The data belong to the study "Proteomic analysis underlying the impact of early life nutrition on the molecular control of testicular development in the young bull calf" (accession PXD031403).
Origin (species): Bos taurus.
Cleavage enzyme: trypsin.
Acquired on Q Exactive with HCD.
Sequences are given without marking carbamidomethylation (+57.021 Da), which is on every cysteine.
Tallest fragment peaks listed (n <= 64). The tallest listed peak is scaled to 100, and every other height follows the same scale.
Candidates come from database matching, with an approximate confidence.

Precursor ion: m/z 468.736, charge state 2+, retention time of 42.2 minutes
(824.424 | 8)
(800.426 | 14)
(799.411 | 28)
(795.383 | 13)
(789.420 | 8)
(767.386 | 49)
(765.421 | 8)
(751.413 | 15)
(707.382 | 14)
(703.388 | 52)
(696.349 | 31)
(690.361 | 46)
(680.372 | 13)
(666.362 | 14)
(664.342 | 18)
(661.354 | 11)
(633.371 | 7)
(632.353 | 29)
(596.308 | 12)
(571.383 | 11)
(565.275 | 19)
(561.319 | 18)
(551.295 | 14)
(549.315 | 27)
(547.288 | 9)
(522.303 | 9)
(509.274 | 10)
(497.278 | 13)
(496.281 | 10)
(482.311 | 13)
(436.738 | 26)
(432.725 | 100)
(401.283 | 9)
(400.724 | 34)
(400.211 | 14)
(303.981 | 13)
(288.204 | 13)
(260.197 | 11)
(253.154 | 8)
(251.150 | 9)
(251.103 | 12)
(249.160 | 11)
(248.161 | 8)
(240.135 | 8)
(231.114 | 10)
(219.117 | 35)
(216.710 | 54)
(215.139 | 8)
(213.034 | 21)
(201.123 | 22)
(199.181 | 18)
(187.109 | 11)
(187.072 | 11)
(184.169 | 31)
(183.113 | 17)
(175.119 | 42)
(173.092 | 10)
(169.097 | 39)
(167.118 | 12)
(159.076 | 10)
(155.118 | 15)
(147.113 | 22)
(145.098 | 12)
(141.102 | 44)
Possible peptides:
1. M(ox)VECLLR - 90%
Calculated mass: 935.4569 Da
Matched intensity: 17%
Stretches of unproven order: none
Fragment matches:
| m/z | ion |
|---|---|
| 175.119 | y1+ |
| 183.113 | b2-CH4SO+ |
| 219.117 | a2+ |
| 288.204 | y2+ |
| 401.283 | y3+ |
| 436.738 | prec-CH4SO++ |
| 561.319 | y4+ |
| 690.361 | y5+ |
| 789.420 | y6+ |